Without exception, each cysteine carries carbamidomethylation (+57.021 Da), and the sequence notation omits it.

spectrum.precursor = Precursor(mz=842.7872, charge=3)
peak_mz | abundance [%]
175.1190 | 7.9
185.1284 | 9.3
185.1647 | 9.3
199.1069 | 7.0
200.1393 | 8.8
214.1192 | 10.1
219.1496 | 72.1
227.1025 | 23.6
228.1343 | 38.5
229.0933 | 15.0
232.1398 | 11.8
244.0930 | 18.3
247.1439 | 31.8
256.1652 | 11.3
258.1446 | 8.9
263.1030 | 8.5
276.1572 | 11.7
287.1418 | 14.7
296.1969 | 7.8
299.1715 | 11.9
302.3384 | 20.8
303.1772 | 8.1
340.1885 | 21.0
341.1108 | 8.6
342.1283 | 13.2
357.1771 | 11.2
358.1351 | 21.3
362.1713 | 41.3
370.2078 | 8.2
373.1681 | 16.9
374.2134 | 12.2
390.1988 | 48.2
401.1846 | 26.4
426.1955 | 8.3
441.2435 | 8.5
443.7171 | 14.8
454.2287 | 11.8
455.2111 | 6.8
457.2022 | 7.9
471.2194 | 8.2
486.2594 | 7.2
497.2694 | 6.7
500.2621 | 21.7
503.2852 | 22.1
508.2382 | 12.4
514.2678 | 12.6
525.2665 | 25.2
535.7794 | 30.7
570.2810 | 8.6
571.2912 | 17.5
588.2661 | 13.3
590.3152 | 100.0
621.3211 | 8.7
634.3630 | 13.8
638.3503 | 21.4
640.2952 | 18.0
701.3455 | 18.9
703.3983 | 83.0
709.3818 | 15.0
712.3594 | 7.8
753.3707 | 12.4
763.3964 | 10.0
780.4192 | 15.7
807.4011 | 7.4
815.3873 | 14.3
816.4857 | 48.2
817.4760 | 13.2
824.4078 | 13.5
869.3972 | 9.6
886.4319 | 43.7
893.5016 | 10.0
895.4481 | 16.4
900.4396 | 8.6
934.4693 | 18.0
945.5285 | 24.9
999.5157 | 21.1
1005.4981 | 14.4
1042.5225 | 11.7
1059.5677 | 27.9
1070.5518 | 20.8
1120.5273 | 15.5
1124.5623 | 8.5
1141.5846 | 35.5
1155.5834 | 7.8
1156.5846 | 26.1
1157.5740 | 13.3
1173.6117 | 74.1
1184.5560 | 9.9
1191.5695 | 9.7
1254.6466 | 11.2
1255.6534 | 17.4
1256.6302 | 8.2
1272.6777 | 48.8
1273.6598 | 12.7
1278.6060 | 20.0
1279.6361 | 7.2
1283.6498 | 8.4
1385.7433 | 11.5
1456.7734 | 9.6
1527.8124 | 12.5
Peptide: VFDPEINAIAALVNNEILSLNEK
Match probability: 99%
PTMs: none | Calculated mass: 2525.3377 Da | Bond coverage: 19 of 22 | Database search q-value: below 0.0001 | Neutral mass: 2525.340 Da | Order not shown by the fragments: V1-F2, P4-E5, E22-K23
Marked peaks:
590.32 y5
703.40 y6
1173.61 y10
219.15 a2
1272.68 y11
390.20 y3
816.49 y7
886.43 b8
362.17 b3
228.13 int(IN)
1141.58 b11
247.14 b2
1059.57 y9
1156.58 y10-NH3
525.27 int(PEINA)
945.53 y8
227.10 int(PE)
503.29 y4
638.35 int(PEINAI)
358.14 int(NNE)
999.52 b9
340.19 int(PEI)
1070.55 b10
701.35 b6
244.09 int(NE)
1255.65 y11-NH3
373.17 y3-NH3
229.09 int(NN)
815.39 b7
588.27 b5
342.13 int(DPE)
299.17 int(INA)
454.23 int(PEIN)
276.16 y2
256.17 int(AIA)
357.18 int(EIN)
214.12 int(VN)
869.40 b8-NH3
185.13 int(AI)
258.14 y2-H2O
200.14 int(IN-CO)
441.24 int(LVNN)
1124.56 b11-NH3
263.10 int(FD)
471.22 int(NNEI)
370.21 int(NAIA)
457.20 int(VNNE)
486.26 y4-NH3
199.11 int(PE-CO)
455.21 int(DPEI)

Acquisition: The analysed material came from Giardia duodenalis assemblage B. The digesting enzyme was trypsin. The mass spectrometer used was Q Exactive HF, with HCD as the fragmentation method.